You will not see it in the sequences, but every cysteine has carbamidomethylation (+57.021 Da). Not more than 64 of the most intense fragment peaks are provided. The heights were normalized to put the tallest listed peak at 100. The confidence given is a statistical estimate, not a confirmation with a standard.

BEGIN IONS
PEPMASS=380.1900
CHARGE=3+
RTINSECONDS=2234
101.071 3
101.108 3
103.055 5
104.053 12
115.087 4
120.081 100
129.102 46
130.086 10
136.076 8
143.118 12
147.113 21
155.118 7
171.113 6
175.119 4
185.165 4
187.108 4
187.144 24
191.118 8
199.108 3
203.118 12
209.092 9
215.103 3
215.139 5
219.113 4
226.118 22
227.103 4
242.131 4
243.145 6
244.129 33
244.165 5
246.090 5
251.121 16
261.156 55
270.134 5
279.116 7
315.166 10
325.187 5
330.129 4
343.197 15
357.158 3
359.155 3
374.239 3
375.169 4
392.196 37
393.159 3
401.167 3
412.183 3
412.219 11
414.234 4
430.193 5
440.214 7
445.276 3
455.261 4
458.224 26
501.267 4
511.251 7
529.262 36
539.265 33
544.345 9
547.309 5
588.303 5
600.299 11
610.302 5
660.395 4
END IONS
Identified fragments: y1 +K = 147.113 | y2 +N = 261.156 | y3 +M = 392.196 | y4 +F = 539.265 | y4 2+ = 270.134 | y5 +A = 610.302 | b2 +KD = 244.129 | b3 +V = 343.197 | b4 +D = 458.224 | b5 +A = 529.262 | b6 +A = 600.299 | y1-H2O = 129.102 | y1-NH3 = 130.086 | y2-H2O = 243.145 | y3-NH3 = 375.169 | b2-H2O = 226.118 | b2-NH3 = 227.103 | b3-H2O = 325.187 | b4-H2O = 440.214 | b5-H2O = 511.251 | a1 = 101.108 | a5 = 501.267 | internal DV-CO = 187.108 | internal AF-CO = 191.118 | internal DV = 215.103 | internal AF = 219.113 | internal MN = 246.090 | internal FM-CO = 251.121 | internal FM = 279.116 | internal DVD = 330.129 | internal FMN = 393.159 | internal DVDA = 401.167 | immonium M = 104.053 | immonium F = 120.081
Peptide: KDVDAAFMNK
Estimated confidence: 0.99
Elemental formula: C49H79N13O16S; Calculated monoisotopic mass: 1137.5488 Da; Mass error: -0.6 ppm; Share of listed intensity explained: 75%; Backbone bonds with an ion: 8 of 9; Neutral mass: 1137.548 Da

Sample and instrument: The sample material stems from Homo sapiens. Experimental condition: material: saliva; clinical group: healthy; fraction: 7. Cleavage enzyme: trypsin. Ions fragmented via HCD.